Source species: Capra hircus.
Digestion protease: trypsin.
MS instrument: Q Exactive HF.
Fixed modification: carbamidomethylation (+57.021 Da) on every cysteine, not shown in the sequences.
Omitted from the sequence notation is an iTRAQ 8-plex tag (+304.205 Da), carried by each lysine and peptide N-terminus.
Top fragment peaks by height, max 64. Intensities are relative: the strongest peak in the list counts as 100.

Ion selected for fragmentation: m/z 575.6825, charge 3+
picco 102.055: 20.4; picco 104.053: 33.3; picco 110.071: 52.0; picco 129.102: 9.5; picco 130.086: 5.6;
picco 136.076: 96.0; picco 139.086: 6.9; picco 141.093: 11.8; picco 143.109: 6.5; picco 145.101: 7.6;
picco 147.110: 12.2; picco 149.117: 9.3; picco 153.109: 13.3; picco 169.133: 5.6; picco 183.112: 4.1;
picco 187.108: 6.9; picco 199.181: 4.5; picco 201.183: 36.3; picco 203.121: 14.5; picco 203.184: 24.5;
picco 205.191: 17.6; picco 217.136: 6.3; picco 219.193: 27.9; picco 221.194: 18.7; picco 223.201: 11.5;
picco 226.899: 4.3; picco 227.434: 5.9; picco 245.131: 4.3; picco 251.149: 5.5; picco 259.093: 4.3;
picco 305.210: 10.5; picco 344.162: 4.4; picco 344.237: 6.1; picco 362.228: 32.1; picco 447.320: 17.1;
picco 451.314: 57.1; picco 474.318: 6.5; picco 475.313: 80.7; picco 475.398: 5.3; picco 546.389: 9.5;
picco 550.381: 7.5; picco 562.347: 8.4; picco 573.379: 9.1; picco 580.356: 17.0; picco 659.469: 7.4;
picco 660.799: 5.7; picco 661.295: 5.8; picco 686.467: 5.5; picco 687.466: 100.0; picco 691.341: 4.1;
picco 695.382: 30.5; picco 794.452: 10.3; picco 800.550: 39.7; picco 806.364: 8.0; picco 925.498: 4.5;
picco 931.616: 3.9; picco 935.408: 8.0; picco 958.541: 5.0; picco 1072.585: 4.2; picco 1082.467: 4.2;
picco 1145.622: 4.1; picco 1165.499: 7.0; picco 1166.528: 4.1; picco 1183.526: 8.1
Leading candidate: GIVILMVDEK [0.99]
Monoisotopic mass: 1724.0368 Da | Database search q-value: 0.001 | Observed mass: 1724.026 Da | Order not fixed by the main ion series: V3-I4
Interpreted peaks:
imm E: 102.055
imm M: 104.053
int. LM-CO: 217.136
int. LM: 245.131
intact tag: 305.210
b1: 362.228
a2: 447.320
y1: 451.314
b2: 475.313
a3: 546.389
y2-H2O: 562.347
y2: 580.356
a4: 659.469
b4: 687.466
y3: 695.382
y4: 794.452
b5: 800.550
y5: 925.498